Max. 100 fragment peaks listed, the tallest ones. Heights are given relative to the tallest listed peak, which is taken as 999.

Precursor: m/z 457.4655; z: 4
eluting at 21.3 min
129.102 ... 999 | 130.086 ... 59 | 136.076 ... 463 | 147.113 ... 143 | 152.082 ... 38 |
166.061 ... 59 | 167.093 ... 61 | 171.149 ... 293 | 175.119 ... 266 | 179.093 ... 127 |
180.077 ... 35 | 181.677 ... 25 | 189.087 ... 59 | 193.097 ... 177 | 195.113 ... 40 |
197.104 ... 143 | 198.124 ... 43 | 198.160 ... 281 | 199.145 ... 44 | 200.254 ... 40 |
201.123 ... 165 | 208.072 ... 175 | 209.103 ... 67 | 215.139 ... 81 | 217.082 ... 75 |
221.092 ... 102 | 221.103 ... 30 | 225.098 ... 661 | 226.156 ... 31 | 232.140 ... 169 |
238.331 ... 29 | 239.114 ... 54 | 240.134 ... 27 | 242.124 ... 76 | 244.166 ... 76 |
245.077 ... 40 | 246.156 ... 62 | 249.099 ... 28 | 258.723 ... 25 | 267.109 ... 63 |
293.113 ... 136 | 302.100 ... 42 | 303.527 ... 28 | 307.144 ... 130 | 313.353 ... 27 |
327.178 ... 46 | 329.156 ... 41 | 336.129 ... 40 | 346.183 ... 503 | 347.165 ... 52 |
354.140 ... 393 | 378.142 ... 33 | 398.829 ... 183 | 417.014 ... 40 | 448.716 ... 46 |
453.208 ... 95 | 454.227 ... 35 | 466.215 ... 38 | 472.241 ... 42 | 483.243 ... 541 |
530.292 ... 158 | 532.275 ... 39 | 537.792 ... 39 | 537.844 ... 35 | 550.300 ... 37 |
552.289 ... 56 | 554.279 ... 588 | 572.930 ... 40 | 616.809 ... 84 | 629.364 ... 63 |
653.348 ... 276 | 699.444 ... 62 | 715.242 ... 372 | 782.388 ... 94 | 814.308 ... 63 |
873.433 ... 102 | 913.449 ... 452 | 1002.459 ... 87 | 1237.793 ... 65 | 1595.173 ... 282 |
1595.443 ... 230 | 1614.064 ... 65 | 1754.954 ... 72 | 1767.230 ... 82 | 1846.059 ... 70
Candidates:
* SHEVKDEGYEVAHNGR | near certain, 99%
Mods: none | Formula: C76H115N25O28 | Theoretical neutral mass: 1825.8343 Da | Precursor mass error: -0.8 ppm | Bond coverage: 10 of 15 | Measured neutral mass: 1825.833 Da
Assigned peaks: 136.08 imm Y | 175.12 y1 | 197.10 a2 | 225.10 b2 | 232.14 y2 | 242.12 y4++ | 302.10 internal-DEG | 327.18 y6++ | 329.16 y3-NH3 | 336.13 b3-H2O | 346.18 y3 | 354.14 b3 | 453.21 b4 | 466.22 y4-NH3 | 472.24 internal-EVKD | 483.24 y4 | 554.28 y5 | 653.35 y6 | 782.39 y7

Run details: The sample was sourced from Schistosoma mansoni. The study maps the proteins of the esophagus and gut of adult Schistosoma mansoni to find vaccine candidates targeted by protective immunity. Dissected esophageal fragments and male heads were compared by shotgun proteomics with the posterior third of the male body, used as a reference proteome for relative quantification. Conditions of this sample: material: esophageal fragment; time: adult, 45 days after mouse infection. The peptides result from digestion with trypsin.